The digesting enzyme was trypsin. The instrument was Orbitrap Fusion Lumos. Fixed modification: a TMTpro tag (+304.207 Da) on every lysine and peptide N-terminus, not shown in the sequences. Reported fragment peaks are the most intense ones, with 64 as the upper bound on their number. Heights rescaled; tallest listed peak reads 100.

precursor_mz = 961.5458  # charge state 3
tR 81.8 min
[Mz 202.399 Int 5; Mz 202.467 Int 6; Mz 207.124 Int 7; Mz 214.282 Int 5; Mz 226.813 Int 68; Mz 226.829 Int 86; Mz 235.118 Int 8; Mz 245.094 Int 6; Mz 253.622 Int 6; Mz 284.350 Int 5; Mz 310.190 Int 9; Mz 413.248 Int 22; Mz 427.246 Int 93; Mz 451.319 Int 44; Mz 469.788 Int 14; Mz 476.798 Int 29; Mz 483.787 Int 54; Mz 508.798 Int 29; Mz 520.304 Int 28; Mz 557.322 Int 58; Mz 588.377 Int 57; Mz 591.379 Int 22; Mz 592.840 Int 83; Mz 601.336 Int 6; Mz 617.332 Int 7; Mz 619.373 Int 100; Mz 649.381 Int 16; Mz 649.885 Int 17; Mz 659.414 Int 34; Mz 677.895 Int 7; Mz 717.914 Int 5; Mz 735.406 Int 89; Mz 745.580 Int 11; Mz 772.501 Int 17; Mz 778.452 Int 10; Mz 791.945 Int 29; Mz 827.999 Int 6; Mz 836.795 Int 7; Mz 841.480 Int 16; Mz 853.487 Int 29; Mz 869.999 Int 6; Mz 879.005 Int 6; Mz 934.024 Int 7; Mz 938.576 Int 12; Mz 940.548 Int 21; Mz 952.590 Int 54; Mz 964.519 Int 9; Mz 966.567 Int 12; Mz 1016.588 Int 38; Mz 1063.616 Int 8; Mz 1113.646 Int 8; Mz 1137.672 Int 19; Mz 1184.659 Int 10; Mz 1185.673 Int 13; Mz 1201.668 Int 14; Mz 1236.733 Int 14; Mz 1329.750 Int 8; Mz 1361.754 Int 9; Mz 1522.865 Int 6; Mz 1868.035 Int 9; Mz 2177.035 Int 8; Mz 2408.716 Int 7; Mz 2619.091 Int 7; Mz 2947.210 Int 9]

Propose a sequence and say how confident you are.
#1 TNVPHIFAIGDIVGQPM[Oxidation]LAHK [99%]

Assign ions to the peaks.
451.319 y1; 588.377 y2; 659.414 y3; 772.501 y4; 1016.588 y6; 508.798 y6^2; 1201.668 y8; 601.336 y8^2; 520.304 b2; 619.373 b3; 853.487 b5; 427.246 b5^2; 966.567 b6; 483.787 b6^2; 1113.646 b7; 557.322 b7^2; 592.840 b8^2; 649.381 b9^2; 677.895 b10^2; 735.406 b11^2; 791.945 b12^2; 841.480 b13^2; 869.999 b14^2; 934.024 b15^2; 952.590 y6-CH4SO; 476.798 y6-CH4SO^2; 1137.672 y8-CH4SO; 1236.733 y9-CH4SO; 591.379 a3; 938.576 a6; 207.124 internal-PH-CO; 235.118 internal-PH; 245.094 internal-PM[Oxidation]; 649.885 b9^2+i